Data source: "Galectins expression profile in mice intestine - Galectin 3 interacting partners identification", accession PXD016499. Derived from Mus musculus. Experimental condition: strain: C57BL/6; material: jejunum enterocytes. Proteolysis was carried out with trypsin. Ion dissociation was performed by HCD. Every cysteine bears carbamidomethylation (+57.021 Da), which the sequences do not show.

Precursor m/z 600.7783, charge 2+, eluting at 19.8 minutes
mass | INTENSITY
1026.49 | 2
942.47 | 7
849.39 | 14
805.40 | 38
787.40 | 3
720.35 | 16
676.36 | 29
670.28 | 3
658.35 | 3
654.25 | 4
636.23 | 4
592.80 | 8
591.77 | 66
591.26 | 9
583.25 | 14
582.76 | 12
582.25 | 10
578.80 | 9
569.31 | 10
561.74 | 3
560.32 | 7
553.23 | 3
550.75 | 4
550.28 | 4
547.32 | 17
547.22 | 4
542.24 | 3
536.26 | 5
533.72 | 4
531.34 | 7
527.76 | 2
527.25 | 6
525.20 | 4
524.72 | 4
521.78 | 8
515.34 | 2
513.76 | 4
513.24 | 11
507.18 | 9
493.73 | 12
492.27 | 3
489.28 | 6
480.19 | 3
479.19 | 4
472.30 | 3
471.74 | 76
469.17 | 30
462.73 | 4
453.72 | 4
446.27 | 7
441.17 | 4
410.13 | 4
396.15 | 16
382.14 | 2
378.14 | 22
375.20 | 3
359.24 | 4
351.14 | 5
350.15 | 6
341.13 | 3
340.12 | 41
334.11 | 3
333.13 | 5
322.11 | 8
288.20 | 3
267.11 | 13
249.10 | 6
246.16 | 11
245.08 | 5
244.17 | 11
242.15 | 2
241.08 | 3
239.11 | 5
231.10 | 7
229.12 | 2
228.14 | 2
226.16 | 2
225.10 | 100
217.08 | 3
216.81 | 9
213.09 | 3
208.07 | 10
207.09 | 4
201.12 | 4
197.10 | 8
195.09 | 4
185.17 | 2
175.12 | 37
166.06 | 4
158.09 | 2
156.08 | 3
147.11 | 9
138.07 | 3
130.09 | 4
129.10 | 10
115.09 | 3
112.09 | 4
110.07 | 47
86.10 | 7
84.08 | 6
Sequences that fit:
* EEHEETSAIR | almost certain
Elemental formula: C48H77N15O21; Calculated monoisotopic mass: 1199.5418 Da; Mass error: +0.2 ppm; Matched intensity: 45%; Taxon: Mus musculus; Residues the ladder does not order: none
Marked peaks: 86.10 L/I immonium; 110.07 H immonium; 112.09 R-NH3 immonium; 158.09 y1-NH3; 175.12 y1; 231.10 a2; 239.11 internal EH-CO; 241.08 b2-H2O; 249.10 internal EH-H2O; 267.11 internal EH; 288.20 y2; 359.24 y3; 378.14 b6++; 396.15 b3; 446.27 y4; 462.73 y8-H2O++; 471.74 y8++; 507.18 b4-H2O; 525.20 b4; 527.25 y9-H2O++; 536.26 y9++; 547.32 y5; 591.77 precursor-H2O++; 636.23 b5-H2O; 654.25 b5; 658.35 y6-H2O; 676.36 y6; 787.40 y7-H2O; 805.40 y7; 942.47 y8